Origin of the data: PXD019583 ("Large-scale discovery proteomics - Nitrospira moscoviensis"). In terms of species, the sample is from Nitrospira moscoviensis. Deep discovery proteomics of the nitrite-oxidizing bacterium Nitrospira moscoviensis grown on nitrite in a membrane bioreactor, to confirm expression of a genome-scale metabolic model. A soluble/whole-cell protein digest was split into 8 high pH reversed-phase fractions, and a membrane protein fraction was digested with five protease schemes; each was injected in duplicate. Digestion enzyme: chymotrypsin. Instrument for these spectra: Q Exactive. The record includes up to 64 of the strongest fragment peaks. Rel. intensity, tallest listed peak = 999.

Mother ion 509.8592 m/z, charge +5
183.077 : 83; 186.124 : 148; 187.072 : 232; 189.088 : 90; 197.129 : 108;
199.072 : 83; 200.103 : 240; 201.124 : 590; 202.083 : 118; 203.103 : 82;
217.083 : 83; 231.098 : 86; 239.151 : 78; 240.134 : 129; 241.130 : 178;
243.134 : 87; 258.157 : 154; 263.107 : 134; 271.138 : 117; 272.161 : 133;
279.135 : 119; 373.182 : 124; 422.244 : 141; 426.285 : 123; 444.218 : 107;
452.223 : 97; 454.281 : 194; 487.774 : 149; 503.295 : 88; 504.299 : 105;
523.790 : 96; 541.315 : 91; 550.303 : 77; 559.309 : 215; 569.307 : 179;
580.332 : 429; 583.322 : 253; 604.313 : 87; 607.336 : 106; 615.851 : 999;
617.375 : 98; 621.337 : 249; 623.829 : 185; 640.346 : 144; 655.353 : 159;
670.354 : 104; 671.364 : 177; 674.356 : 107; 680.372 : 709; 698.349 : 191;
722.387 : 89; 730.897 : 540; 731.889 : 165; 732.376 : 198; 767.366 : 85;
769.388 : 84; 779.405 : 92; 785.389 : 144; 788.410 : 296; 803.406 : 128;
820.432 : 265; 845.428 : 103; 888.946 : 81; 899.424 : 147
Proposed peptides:
1) ADTRPVESNDTEAGKSSNRRIEI 0.99
Mods: none; Molecular formula: C102H173N35O41; Matched intensity: 52%; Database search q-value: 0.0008; Measured neutral mass: 2544.260 Da; Specificity: one end was not made by the enzyme; Order not fixed by the main ion series: A1-D2, T3-R4, G14-K15, S16-I23
What each peak is:
int. GK	186.124
b2	187.072
int. DT-CO	189.088
int. PV	197.129
int. DT-H2O	199.072
int. SN	202.083
int. TE-CO	203.103
int. DT	217.083
int. TE	231.098
y2-H2O	243.134
int. TR	258.157
b5++	271.138
int. DTR	373.182
b4	444.218
int. TRPV	454.281
y8++	487.774
y10++	580.332
y11-NH3++	607.336
y11++	615.851
b6	640.346
y12-H2O++	671.364
y12++	680.372
y13-NH3++	722.387
y13++	730.897
b7	769.388
y14-H2O++	779.405
y14++	788.410
y15++	845.428
y16++	888.946